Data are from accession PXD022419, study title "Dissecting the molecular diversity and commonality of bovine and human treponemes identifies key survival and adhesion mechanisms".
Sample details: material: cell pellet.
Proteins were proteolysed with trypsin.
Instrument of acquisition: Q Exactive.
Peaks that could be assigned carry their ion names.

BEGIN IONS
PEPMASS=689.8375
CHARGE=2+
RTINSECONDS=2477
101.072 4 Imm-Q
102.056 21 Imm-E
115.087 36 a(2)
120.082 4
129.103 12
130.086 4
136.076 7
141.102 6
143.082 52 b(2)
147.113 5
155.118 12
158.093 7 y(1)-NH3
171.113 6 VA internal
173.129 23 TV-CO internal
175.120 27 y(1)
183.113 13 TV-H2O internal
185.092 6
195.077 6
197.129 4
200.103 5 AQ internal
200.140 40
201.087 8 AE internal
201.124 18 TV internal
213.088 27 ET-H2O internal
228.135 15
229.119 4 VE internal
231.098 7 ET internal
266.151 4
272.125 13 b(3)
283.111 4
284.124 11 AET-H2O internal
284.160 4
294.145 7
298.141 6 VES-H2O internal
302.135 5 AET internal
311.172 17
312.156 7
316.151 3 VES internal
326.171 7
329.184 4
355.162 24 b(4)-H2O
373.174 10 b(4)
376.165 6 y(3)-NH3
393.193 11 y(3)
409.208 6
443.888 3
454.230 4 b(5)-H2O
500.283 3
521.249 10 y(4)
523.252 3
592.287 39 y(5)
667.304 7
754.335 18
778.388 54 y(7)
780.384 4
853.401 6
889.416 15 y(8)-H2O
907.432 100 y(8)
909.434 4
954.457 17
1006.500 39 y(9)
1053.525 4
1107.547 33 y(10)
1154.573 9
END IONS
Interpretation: AAETVESVAQSMR - 0.99
PTMs: none
Elemental formula: C55H95N17O22S
Calculated monoisotopic mass: 1377.6558 Da
Matched intensity: 71%
Protein match: Holliday junction branch migration complex subunit RuvA (ruvA, A0AA87NQF9)
Location: 166-178
Residues the ladder does not order: S7-V8, S11-M12